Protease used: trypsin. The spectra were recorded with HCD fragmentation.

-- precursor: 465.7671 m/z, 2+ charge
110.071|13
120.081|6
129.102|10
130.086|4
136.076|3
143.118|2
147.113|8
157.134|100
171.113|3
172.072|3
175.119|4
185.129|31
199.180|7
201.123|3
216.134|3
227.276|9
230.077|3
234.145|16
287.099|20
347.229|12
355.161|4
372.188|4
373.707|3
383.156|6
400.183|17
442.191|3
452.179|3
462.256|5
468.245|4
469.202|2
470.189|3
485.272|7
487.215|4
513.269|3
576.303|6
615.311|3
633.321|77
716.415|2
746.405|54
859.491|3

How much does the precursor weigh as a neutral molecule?
Mass (neutral) 929.520 Da, computed as (m/z − 1.00728) × 2.

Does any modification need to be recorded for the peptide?
No, none to report.

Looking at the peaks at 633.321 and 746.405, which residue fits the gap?
Observed 113.084, residue mass 113.084, matched to leucine or isoleucine (L/I).

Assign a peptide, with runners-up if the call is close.
ALIGNDLSK
Confidence: 99%

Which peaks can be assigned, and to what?
147.113 -> y_1, 234.145 -> y_2, 347.229 -> y_3, 462.256 -> y_4, 576.303 -> y_5, 633.321 -> y_6, 746.405 -> y_7, 373.707 -> y_7++, 859.491 -> y_8, 185.129 -> b_2, 129.102 -> y_1-H2O, 130.086 -> y_1-NH3, 216.134 -> y_2-H2O, 615.311 -> y_6-H2O, 157.134 -> a_2, 143.118 -> internal IG-CO, 171.113 -> internal IG, 172.072 -> internal GN, 201.123 -> internal LS, 230.077 -> internal ND, 287.099 -> internal GND, 400.183 -> internal IGND